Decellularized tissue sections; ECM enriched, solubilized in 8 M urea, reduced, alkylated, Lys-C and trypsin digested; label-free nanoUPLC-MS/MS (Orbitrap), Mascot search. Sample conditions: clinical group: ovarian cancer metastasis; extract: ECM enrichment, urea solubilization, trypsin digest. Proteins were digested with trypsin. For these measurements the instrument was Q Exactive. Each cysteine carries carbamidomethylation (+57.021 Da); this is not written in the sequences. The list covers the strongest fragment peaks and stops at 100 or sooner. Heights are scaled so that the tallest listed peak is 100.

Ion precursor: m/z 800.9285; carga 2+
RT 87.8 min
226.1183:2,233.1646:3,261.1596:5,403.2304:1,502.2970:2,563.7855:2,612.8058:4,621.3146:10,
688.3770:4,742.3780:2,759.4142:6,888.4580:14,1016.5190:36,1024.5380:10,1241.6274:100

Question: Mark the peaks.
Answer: {"y3 +VER": 403.2304, "y4 +V": 502.2970, "y5 +W": 688.3770, "y6 +A": 759.4142, "y7 +E": 888.4580, "y8 +Q": 1016.5190, "y10 +PQ": 1241.6274, "y10(2+)": 621.3146, "b2 +LF": 261.1596, "y9-H2O(2+)": 563.7855, "y10-NH3(2+)": 612.8058, "a2": 233.1646, "int PQ": 226.1183}

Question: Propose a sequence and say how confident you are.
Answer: LFVPQQEAWVVER (near certain)